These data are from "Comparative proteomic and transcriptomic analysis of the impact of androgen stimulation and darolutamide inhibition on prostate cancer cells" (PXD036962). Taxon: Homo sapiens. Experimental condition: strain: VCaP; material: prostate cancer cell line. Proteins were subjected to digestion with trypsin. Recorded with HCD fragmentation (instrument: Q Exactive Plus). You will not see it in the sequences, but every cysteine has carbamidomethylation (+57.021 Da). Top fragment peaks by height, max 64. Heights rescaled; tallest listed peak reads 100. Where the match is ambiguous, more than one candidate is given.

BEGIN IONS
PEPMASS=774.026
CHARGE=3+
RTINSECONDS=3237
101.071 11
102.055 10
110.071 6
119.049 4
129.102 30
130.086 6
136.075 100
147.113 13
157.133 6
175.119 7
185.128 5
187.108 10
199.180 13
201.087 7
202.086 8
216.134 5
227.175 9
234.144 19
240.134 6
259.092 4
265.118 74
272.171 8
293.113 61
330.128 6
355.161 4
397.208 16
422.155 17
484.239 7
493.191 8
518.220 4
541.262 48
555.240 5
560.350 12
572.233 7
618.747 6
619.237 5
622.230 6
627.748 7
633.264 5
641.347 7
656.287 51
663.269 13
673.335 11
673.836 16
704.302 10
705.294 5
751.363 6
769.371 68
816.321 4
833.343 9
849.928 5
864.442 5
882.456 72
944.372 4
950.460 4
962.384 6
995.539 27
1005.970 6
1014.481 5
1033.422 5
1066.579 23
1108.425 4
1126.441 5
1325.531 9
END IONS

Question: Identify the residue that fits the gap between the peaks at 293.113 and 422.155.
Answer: The peaks are 129.042 apart, matching glutamate (E) with residue mass 129.043.

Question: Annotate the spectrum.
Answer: immonium Y 136.075 | a(2) 265.118 | y(8) 882.456 | y(7) 769.371 | b(2) 293.113 | y(6) 656.287 | y(5) 541.262 | y(1)-H2O 129.102 | y(9) 995.539 | y(10) 1066.579 | y(2) 234.144 | b(3) 422.155 | y(3) 397.208 | internal-IL-CO 199.180 | b(11)(2+) 663.269 | y(1) 147.113 | immonium Q 101.071 | immonium E 102.055 | b(11) 1325.531 | internal-IL 227.175 | b(4) 493.191 | b(10)(2+) 627.748 | internal-EA 201.087 | y(4) 484.239 | b(5) 622.230 | internal-EEA 330.128 | b(10)-H2O(2+) 618.747 | internal-AI-CO 157.133 | y(1)-NH3 130.086 | y(18)-NH3(2+) 1005.970 | y(7)-H2O 751.363 | y(18)(2+) 1014.481 | b(9) 1126.441 | y(8)-H2O 864.442 | y(2)-H2O 216.134 | b(10)-NH3(2+) 619.237 | y(15)(2+) 849.928 | internal-AI 185.128 | internal-EE 259.092 | b(9)-H2O 1108.425

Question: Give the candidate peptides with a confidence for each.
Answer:
  YEEAEKDCTQAILLDGSYSK - secure, 99%

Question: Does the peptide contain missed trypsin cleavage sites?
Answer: The peptide has 1, after K6.

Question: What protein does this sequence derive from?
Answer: RNA polymerase II-associated protein 3 (RPAP3, Q9H6T3), residues 332 to 351.

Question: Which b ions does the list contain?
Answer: b2, b3, b4, b5, b9, b10 and b11.

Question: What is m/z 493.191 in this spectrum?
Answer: The signal at m/z 493.191 corresponds to b(4), namely the first 4 residues (YEEA), charge 1+.